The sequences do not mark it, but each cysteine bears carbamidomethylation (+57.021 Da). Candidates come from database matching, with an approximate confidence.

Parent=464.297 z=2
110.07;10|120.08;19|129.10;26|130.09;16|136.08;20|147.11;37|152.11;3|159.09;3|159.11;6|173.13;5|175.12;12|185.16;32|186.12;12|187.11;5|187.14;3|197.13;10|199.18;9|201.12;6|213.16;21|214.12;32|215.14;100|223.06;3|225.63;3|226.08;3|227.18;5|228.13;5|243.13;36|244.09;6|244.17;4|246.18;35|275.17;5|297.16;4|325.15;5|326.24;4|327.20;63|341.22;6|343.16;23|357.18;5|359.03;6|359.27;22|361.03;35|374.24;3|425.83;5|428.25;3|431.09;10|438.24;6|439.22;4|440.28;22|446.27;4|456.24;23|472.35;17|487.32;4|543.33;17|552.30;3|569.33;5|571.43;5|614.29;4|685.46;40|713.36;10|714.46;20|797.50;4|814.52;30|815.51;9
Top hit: LENVLIVK (confidence 80%); else IENVLIVK (confidence 20%)
Observed mass: 926.579 Da
Assigned peaks (best match): y(1) 147.11, y(2) 246.18, y(3) 359.27, y(4) 472.35, y(6) 685.46, b(2) 243.13, b(3) 357.18, b(4) 456.24, b(5) 569.33, y(1)-18 129.10, y(1)-17 130.09, b(4)-18 438.24, b(5)-17 552.30, a(2) 215.14, a(4) 428.25, internal NV-28 186.12, internal LI-28 199.18, internal NV 214.12, internal EN-18 226.08, internal LI 227.18, internal EN 244.09, internal ENV-18 325.15, internal VLI 326.24, internal NVL 327.20, internal ENV 343.16
Likely also present: LVVQLVGAK (2+, m/z 463.81): b(2) 213.16, y(3) 275.17, y(4) 374.24, b(4) 440.28, y(5) 487.32

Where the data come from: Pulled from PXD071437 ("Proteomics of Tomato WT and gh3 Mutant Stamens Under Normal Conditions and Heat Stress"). The biological source of the sample is Solanum lycopersicum. Peptides were generated by digestion with trypsin. The data come from Q Exactive.